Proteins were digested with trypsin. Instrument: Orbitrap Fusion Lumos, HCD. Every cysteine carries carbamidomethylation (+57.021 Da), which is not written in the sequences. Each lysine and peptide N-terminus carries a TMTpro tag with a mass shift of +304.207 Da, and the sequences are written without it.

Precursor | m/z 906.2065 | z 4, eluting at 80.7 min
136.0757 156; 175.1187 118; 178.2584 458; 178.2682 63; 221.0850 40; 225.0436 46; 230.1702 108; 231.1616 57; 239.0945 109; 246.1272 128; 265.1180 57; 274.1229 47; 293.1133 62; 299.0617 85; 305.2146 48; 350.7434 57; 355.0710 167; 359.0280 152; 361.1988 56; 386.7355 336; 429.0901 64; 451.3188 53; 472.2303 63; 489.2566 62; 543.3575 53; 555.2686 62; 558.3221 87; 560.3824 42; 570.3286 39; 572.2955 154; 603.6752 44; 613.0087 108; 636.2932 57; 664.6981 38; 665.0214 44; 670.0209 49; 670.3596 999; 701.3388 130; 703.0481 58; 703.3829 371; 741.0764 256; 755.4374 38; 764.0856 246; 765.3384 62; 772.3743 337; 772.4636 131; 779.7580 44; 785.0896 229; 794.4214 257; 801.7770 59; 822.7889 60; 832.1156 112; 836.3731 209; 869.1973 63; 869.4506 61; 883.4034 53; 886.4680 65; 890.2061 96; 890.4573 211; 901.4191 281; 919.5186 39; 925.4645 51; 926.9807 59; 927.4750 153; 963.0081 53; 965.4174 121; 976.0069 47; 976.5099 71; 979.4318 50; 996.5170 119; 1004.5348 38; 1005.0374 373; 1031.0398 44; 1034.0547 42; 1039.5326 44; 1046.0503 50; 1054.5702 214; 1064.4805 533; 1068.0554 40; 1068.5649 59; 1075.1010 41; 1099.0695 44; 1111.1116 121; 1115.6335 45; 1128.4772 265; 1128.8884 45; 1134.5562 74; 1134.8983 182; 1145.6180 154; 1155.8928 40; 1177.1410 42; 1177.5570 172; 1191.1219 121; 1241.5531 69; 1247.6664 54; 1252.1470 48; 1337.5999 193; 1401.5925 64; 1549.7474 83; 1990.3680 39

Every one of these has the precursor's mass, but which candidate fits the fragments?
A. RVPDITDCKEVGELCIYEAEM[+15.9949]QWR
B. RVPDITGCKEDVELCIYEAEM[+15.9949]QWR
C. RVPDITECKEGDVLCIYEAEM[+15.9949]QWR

Best fit: C
b and y ions matched: 23 for A, 23 for B and 28 for C.

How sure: 0.99
What each peak is:
m/z 175.1187: y1
m/z 361.1988: y2
m/z 489.2566: y3
m/z 636.2932: y4
m/z 765.3384: y5
m/z 836.3731: y6
m/z 965.4174: y7
m/z 1128.4772: y8
m/z 1241.5531: y9
m/z 1401.5925: y10
m/z 231.1616: b1^2+
m/z 560.3824: b2
m/z 772.4636: b4
m/z 386.7355: b4^2+
m/z 1115.6335: b7
m/z 558.3221: b7^2+
m/z 613.0087: b10^3+
m/z 1005.0374: b12^2+
m/z 670.3596: b12^3+
m/z 1054.5702: b13^2+
m/z 703.3829: b13^3+
m/z 1111.1116: b14^2+
m/z 741.0764: b14^3+
m/z 1191.1219: b15^2+
m/z 794.4214: b15^3+
m/z 1247.6664: b16^2+
m/z 832.1156: b16^3+
m/z 886.4680: b17^3+
m/z 472.2303: y3-NH3
m/z 572.2955: y4-CH4SO
m/z 701.3388: y5-CH4SO
m/z 772.3743: y6-CH4SO
m/z 901.4191: y7-CH4SO
m/z 1064.4805: y8-CH4SO
m/z 1177.5570: y9-CH4SO
m/z 1337.5999: y10-CH4SO
m/z 1549.7474: y12-CH4SO
m/z 543.3575: b2-NH3
m/z 755.4374: b4-NH3
m/z 996.5170: b12-NH3^2+
m/z 1046.0503: b13-NH3^2+
m/z 890.2061: p-CH4SO^4+
m/z 246.1272: internal-LC-CO
m/z 265.1180: internal-YE-CO
m/z 274.1229: internal-LC
m/z 293.1133: internal-YE
m/z 136.0757: imm(Y)
m/z 305.2146: whole tag
m/z 890.4573: p-CH4SO^4+ isotope